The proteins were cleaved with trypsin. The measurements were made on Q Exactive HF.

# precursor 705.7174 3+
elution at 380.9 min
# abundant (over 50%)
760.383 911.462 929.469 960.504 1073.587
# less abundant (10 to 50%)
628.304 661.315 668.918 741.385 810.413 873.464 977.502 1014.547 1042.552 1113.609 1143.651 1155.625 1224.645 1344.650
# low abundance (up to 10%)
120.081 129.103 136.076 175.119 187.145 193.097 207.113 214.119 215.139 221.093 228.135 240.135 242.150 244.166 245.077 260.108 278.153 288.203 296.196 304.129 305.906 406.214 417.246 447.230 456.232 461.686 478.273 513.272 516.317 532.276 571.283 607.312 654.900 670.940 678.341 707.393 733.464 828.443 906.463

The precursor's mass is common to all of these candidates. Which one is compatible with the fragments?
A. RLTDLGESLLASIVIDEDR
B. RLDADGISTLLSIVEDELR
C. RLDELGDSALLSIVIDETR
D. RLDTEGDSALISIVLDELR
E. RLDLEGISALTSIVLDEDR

B, sequence RLDADGISTLLSIVEDELR.

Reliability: almost certain
Peak identities: 960.504: y_8, 760.383: y_6, 1073.587: y_9, 911.462: b_9-H2O, 929.469: b_9, 1042.552: b_10, 873.464: y_7, 628.304: b_6, 1155.625: b_11, 661.315: y_5, 741.385: b_7, 810.413: b_8-H2O, 571.283: b_5, 417.246: y_3, 532.276: y_4, 513.272: b_10-NH3²⁺, 288.203: y_2, 175.119: y_1, 456.232: b_9-H2O²⁺, 215.139: int(TL), 187.145: int(TL-CO), 245.077: int(ED)